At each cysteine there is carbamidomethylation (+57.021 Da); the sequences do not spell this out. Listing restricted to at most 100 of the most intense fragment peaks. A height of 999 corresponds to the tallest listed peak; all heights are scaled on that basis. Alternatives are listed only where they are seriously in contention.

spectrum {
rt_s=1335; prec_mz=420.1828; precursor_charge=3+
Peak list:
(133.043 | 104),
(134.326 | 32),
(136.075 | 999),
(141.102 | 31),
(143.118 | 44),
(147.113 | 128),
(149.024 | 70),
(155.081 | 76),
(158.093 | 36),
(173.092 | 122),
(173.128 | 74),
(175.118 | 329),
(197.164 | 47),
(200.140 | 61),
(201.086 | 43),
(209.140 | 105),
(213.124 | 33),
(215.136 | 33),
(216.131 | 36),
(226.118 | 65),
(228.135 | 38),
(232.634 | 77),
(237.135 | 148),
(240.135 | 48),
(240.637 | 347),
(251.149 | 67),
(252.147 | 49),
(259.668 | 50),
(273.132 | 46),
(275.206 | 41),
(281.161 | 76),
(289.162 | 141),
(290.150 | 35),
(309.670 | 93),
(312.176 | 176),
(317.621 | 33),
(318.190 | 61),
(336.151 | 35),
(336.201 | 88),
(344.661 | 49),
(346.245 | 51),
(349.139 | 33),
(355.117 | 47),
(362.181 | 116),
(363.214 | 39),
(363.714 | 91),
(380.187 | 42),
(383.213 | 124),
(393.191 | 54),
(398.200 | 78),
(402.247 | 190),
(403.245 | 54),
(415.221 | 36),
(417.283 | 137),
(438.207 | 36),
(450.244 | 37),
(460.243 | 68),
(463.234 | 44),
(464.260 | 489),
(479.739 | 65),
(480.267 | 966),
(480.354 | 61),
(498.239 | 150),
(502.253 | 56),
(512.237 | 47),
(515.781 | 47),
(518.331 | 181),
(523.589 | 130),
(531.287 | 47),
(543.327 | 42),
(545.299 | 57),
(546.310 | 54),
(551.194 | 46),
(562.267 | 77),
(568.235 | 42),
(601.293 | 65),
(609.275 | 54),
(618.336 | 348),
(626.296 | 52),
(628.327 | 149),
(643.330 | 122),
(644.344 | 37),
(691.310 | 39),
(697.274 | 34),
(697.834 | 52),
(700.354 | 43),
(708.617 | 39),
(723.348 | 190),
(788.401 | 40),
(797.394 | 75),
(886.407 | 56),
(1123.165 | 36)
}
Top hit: GCHVNECLNR 90%
Mods: only the fixed ones | Elemental formula: C48H79N19O17S2 | Monoisotopic mass: 1257.5343 Da | Explained intensity: 13% | Bond coverage: 6 of 9 | Residues whose order the peaks leave open: G1-H3, V4-N5
Fragment ions:
- 175.118: y1+
- 289.162: y2+
- 402.247: y3+
- 562.267: y4+
- 691.310: y5+
- 355.117: b3+
- 568.235: b5+
- 697.274: b6+
- 349.139: b6++
- 158.093: y1-NH3+
- 273.132: y4-NH3++
- 886.407: y7-H2O+
- 512.237: y8-H2O++
- 551.194: b5-NH3+
- 133.043: Imm-C(cam)
Further peaks fit a co-eluting peptide: HVVQPGYPAHR/3 at m/z 420.89, with b2+ 237.135, y2+ 312.176, b3+ 336.201, y3+ 383.213, b4+ 464.260, y4+ 480.267, b6+ 618.336, y5+ 643.330, y6+ 700.354

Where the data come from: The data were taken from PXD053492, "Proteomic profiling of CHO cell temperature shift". The origin of the sample is Cricetulus griseus. Protease used: trypsin. The spectra come from Orbitrap Eclipse, and fragmentation was by HCD.